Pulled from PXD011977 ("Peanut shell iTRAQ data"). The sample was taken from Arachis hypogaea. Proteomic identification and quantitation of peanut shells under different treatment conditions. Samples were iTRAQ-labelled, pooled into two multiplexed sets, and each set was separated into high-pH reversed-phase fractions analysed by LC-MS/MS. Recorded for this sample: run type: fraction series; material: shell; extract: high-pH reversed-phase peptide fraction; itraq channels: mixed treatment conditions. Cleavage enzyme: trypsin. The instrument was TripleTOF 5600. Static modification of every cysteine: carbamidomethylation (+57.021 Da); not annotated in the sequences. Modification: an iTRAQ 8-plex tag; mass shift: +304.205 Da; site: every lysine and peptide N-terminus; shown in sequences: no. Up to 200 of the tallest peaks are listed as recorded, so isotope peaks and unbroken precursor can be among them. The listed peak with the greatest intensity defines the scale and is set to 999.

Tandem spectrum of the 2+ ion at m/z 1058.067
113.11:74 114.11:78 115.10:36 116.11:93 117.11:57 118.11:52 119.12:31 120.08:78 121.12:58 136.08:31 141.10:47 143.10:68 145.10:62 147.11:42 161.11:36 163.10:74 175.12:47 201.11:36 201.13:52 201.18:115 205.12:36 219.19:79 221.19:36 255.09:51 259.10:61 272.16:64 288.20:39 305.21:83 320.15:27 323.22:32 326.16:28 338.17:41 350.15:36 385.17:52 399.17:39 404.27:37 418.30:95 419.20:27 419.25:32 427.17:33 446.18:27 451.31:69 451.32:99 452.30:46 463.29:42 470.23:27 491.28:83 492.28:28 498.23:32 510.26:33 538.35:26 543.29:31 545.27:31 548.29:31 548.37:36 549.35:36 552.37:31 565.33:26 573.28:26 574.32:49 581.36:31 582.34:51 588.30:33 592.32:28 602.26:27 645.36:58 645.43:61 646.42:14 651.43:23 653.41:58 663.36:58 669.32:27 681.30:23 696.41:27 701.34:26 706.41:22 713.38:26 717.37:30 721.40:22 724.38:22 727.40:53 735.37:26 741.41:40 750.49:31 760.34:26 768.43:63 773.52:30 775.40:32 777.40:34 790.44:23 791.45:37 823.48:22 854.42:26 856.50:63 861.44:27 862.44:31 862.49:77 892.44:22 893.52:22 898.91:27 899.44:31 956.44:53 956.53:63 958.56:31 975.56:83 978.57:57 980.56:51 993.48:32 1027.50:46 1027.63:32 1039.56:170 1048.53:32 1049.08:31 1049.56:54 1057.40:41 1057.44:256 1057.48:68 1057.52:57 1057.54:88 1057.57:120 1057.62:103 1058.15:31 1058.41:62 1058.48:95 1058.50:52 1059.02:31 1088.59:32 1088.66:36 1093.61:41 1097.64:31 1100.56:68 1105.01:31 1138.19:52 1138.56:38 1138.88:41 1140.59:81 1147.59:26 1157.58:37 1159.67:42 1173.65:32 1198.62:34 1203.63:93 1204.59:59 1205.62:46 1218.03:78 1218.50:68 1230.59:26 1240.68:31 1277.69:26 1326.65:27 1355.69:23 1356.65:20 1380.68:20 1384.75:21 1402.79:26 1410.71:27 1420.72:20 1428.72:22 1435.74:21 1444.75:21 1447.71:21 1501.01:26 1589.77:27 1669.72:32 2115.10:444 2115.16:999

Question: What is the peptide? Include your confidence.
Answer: WTAQALLAGADMMK (99%)

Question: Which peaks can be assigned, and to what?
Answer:
113.11: reporter ion
114.11: reporter ion
115.10: reporter ion
116.11: reporter ion
117.11: reporter ion
118.11: reporter ion
119.12: reporter ion
121.12: reporter ion
305.21: cleaved tag
451.32: y1
463.29: a1
491.28: b1
492.28: b1 isotope
565.33: y2-17
574.32: b2-18
582.34: y2
592.32: b2
645.36: b3-18
663.36: b3
713.38: y3
791.45: b4
862.49: b5
899.44: y5
956.44: y6
958.56: b6-17
975.56: b6
1027.50: y7
1049.08: prec-18^2
1049.56: prec-17^2
1088.66: b7
1140.59: y8
1159.67: b8
1384.75: b11-18
1402.79: b11
1435.74: y11-17
2115.16: prec

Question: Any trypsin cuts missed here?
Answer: None present.

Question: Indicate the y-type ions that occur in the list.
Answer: y1, y2, y3, y5, y6, y7 and y8.

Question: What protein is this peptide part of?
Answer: Eukaryotic translation initiation factor 3 subunit D (Ahy_A10g051089, A0A444WYH7), residues 432 to 445.

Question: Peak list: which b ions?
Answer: b1, b2, b3, b4, b5, b6, b7, b8 and b11.